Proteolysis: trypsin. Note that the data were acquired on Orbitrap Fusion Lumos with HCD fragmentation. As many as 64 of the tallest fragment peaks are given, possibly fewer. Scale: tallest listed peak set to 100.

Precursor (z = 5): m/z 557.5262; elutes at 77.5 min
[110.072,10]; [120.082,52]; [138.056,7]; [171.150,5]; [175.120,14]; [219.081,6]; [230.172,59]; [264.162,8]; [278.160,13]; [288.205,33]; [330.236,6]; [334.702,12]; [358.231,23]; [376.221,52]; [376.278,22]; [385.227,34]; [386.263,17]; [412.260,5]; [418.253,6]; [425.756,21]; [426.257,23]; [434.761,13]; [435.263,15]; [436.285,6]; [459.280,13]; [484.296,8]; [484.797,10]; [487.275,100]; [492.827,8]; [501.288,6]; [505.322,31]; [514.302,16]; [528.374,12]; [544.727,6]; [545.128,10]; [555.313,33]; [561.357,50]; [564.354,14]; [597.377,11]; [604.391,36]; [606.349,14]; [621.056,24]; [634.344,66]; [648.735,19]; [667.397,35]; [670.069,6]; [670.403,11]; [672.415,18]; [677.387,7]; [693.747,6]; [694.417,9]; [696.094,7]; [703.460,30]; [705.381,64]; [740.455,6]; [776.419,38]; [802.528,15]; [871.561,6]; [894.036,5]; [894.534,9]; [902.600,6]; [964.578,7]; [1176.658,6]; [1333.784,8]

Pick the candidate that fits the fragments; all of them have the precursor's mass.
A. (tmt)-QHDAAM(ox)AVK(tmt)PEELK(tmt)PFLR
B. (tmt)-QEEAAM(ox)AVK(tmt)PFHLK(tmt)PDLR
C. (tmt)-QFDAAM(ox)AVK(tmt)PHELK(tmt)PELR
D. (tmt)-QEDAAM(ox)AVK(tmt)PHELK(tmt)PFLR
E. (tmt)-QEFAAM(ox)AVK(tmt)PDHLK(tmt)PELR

(E)

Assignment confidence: almost certain, 99%
Interpreted peaks:
- 110.072: imm. H
- 120.082: imm. F
- 175.120: y1
- 219.081: int. AM(ox)
- 230.172: whole tag
- 288.205: y2
- 330.236: a1
- 358.231: b1
- 436.285: y5^2
- 459.280: a2
- 487.275: b2
- 492.827: y6^2
- 514.302: y4
- 528.374: int. AVK(tmt)
- 544.727: p-CH4SO^5
- 561.357: y7^2
- 564.354: y10^3
- 597.377: y11^3
- 606.349: a3
- 621.056: y12^3
- 634.344: b3
- 667.397: y9^2
- 670.069: y13^3
- 670.403: y13^3 iso1
- 677.387: a4
- 693.747: y14^3
- 705.381: b4
- 776.419: b5
- 871.561: y5
- 1333.784: y9
Likely co-fragmented peptide: (tmt)-TSHITVVVVEK(tmt), 3+, precursor 557.35. Ions: y1 376.278, b2 418.253, y2 505.322, b3 555.313, y3 604.391, y4 703.460, y5 802.528